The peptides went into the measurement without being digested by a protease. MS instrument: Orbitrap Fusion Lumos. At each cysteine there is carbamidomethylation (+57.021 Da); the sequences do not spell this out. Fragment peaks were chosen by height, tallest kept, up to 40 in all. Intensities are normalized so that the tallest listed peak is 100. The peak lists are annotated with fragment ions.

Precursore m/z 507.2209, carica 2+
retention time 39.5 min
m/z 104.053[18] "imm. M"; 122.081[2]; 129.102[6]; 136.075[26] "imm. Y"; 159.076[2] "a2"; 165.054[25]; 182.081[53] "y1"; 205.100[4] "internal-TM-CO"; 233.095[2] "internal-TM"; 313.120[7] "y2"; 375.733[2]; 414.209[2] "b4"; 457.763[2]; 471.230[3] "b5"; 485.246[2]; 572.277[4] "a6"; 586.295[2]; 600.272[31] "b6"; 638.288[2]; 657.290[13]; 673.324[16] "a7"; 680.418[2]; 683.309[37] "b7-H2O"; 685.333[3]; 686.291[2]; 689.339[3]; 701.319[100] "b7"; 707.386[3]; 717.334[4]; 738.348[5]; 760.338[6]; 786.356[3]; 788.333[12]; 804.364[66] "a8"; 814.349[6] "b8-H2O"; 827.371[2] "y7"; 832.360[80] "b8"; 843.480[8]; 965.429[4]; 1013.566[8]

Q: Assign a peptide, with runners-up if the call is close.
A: DARAGETMY - 0.99

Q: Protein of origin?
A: Protein ECT2 (ECT2, Q9H8V3, Homo sapiens), residues 344 to 352.

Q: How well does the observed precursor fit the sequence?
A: The m/z should be 507.2215 in theory, so the error is -1.1 ppm.